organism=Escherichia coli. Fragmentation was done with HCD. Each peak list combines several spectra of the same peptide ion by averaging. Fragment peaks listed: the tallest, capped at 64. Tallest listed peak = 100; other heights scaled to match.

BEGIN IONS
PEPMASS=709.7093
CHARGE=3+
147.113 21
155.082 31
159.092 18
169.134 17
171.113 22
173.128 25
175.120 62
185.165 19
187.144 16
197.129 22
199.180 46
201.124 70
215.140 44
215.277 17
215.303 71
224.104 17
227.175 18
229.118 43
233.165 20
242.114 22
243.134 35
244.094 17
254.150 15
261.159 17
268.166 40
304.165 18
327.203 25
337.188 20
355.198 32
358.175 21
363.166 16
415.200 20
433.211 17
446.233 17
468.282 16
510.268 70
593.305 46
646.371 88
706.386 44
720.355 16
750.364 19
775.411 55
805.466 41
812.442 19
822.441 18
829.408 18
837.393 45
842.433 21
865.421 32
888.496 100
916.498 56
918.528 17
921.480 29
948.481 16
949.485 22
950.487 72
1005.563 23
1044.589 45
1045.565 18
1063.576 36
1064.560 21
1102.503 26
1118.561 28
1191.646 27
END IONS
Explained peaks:
* 147.11 = y(1)
* 510.27 = y(4)
* 829.41 = y(13)++
* 921.48 = y(15)++
* 155.08 = b(2)-H2O
* 268.17 = b(3)-H2O
* 888.50 = b(9)-H2O
* 159.09 = imm. W
Proposed peptide: ATILADIAHQFWHIPHEK, 60%